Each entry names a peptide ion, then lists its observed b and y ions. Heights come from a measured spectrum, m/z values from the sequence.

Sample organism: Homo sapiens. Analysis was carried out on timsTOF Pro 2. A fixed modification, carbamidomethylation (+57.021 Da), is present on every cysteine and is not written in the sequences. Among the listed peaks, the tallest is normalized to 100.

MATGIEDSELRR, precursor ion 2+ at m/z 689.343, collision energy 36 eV
[203.085,100%] b2
[361.154,44%] b4
[444.304,29%] y3
[474.238,52%] b5
[603.281,24%] b6
[660.379,77%] y5
[718.308,13%] b7
[775.406,26%] y6
[904.448,40%] y7
[1175.601,52%] y10
[1203.567,60%] b11

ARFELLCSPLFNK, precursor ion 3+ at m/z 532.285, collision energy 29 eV
[261.156,56%] y2
[261.158,44%] y4(2+)
[408.224,99%] y3
[504.257,40%] b4
[521.308,16%] y4
[617.341,100%] b5
[618.361,42%] y5
[730.425,46%] b6
[865.424,26%] y7
[890.455,52%] b7

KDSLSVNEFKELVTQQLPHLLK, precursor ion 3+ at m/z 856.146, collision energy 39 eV
[244.129,50%] b2
[260.197,49%] y2
[331.161,9%] b3
[373.281,64%] y3
[437.219,11%] b8(2+)
[444.245,42%] b4
[488.801,62%] y8(2+)
[510.340,93%] y4
[531.277,32%] b5
[539.324,9%] y9(2+)
[607.393,100%] y5
[630.346,92%] b6
[639.322,84%] b11(2+)
[645.401,9%] y11(2+)
[695.864,41%] b12(2+)
[720.477,73%] y6
[744.389,9%] b7
[745.398,13%] b13(2+)
[773.969,53%] y13(2+)
[795.922,25%] b14(2+)
[847.504,52%] y14(2+)
[848.535,19%] y7
[873.431,46%] b8
[923.981,47%] b16(2+)
[969.046,41%] y16(2+)
[976.594,42%] y8
[980.523,14%] b17(2+)
[1020.500,23%] b9
[1029.049,42%] b18(2+)
[1062.097,23%] y18(2+)
[1077.641,19%] y9
[1118.639,56%] y19(2+)
[1148.595,12%] b10
[1154.121,96%] b20(2+)
[1162.155,32%] y20(2+)
[1176.710,42%] y10
[1210.663,34%] b21(2+)
[1219.668,25%] y21(2+)
[1289.794,43%] y11
[1418.837,45%] y12
[1546.932,10%] y13

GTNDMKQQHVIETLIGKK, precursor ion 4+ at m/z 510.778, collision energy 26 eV
[332.229,71%] y3
[445.313,78%] y4
[520.733,100%] b9(2+)
[558.397,61%] y5
[570.267,56%] b10(2+)
[626.809,81%] b11(2+)
[691.330,82%] b12(2+)
[741.854,13%] b13(2+)
[788.488,13%] y7
[903.399,16%] b8
[1000.640,62%] y9
[1139.526,14%] b10

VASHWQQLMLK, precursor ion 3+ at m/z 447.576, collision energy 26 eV
[260.197,72%] y2
[391.237,94%] y3
[504.321,35%] y4
[542.292,100%] y8(2+)
[621.327,96%] y10(2+)
[760.439,39%] y6
[837.400,38%] b7
[946.518,36%] y7

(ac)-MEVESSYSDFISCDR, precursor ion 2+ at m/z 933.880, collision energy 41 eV
[290.146,18%] y2
[303.101,65%] b2
[402.169,25%] b3
[450.177,23%] y3
[531.212,46%] b4
[537.209,58%] y4
[618.244,47%] b5
[650.293,87%] y5
[797.361,42%] y6
[912.388,62%] y7
[999.420,100%] y8
[1070.398,18%] b9
[1162.483,46%] y9
[1217.467,18%] b10
[1249.515,43%] y10
[1336.547,8%] y11
[1465.590,22%] y12
[1564.658,18%] y13
[1693.701,8%] y14

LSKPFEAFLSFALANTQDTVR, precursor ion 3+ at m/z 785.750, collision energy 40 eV
[375.235,100%] y3
[490.262,12%] y4
[509.270,27%] y9(2+)
[634.340,56%] b11(2+)
[702.382,13%] b6
[719.368,12%] y6
[833.411,40%] y7
[904.448,70%] y8
[1120.604,26%] b10
[1235.638,12%] y11
[1322.670,12%] y12
[1338.709,15%] b12

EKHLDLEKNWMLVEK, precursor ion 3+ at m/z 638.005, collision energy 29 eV
[258.145,64%] b2
[375.224,46%] y3
[395.204,71%] b3
[403.217,51%] y6(2+)
[460.239,81%] y7(2+)
[488.308,35%] y4
[497.272,64%] b8(2+)
[524.286,60%] y8(2+)
[554.293,89%] b9(2+)
[619.348,35%] y5
[623.315,64%] b5
[645.350,40%] y10(2+)
[647.333,46%] b10(2+)
[702.863,57%] y11(2+)
[712.853,82%] b11(2+)
[736.399,69%] b6
[759.405,19%] y12(2+)
[769.395,100%] b12(2+)
[805.428,65%] y6
[827.935,65%] y13(2+)
[865.441,19%] b7
[919.471,100%] y7
[1047.566,44%] y8
[1107.579,15%] b9
[1404.719,14%] y11

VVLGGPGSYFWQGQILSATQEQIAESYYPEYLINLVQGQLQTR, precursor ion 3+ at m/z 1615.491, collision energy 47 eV
[312.228,9%] b3
[404.225,9%] y3
[517.309,41%] y4
[702.389,31%] y6
[830.441,100%] b9
[830.448,23%] y7
[886.489,9%] y15(2+)
[929.516,20%] y8
[968.020,22%] y16(2+)
[1049.552,19%] y17(2+)
[1093.068,45%] y18(2+)
[1156.643,19%] y10
[1163.588,48%] b11
[1193.108,22%] y20(2+)
[1249.650,44%] y21(2+)
[1291.647,35%] b12
[1378.201,45%] y23(2+)
[1382.811,32%] y12
[1476.727,9%] b14
[1492.754,18%] y25(2+)
[1571.788,9%] y27(2+)
[1589.811,18%] b15
[1684.872,59%] y29(2+)